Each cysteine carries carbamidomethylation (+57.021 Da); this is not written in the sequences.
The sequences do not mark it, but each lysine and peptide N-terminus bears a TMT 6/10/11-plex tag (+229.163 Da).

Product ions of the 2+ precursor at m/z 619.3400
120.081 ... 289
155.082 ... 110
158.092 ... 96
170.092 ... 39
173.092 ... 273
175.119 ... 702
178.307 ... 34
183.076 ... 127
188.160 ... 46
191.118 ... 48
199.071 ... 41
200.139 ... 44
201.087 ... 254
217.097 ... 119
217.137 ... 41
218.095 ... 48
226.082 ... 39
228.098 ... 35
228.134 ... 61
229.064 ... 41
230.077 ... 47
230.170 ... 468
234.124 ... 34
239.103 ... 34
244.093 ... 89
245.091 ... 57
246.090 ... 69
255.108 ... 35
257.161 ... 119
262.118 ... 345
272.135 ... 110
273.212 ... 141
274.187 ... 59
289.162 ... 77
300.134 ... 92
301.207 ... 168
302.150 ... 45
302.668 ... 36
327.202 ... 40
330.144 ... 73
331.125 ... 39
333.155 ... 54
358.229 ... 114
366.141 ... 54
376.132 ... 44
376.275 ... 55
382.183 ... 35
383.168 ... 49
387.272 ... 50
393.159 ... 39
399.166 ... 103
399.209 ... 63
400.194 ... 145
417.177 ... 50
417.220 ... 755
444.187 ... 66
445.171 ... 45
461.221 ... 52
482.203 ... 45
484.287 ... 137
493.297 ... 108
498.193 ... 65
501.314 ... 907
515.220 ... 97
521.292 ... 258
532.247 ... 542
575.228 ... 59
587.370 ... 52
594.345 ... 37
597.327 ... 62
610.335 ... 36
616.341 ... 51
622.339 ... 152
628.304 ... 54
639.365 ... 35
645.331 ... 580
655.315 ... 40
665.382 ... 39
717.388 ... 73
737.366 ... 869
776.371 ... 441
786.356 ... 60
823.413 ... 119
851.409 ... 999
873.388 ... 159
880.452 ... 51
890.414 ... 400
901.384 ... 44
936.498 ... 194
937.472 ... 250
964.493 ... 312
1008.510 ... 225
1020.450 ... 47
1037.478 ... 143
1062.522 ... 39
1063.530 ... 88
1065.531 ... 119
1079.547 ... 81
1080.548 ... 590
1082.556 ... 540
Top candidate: AGYTDNLVR
Posterior probability: 0.99
Alternative assignments: none close
Modified residues: only the fixed ones; Formula: C51[13C]4H89N14[15N]O17; Calculated monoisotopic mass: 1236.6665 Da; Mass error: -0.9 ppm; Explained intensity: 42%; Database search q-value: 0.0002; Source protein: Small ribosomal subunit protein RACK1 (Rack1, P68040); Residues: 300-308; Taxon: Mus musculus; Measured neutral mass: 1236.665 Da
Labelled peaks: b(6) = 851.409, y(4) = 501.314, b(5) = 737.366, y(1) = 175.119, whole tag = 230.170, b(7) = 964.493, b(3) = 521.292, y(8) = 937.472, a(7) = 936.498, b(1) = 301.207, b(4) = 622.339, a(1) = 273.212, y(4)-NH3 = 484.287, y(2)-NH3 = 257.161, a(6) = 823.413, b(2) = 358.229, a(3) = 493.297, y(1)-NH3 = 158.092, y(6) = 717.388, y(2) = 274.187, y(7) = 880.452, y(5) = 616.341, y(3) = 387.272, internal-NLV = 327.202, internal-TDN = 331.125, a(4) = 594.345, precursor-H2O++ = 610.335

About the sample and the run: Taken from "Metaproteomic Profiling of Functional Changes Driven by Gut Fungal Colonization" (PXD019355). Organism of origin: Mus musculus. The sample was digested using trypsin. The instrument was Orbitrap Fusion Lumos, and the fragmentation method was HCD.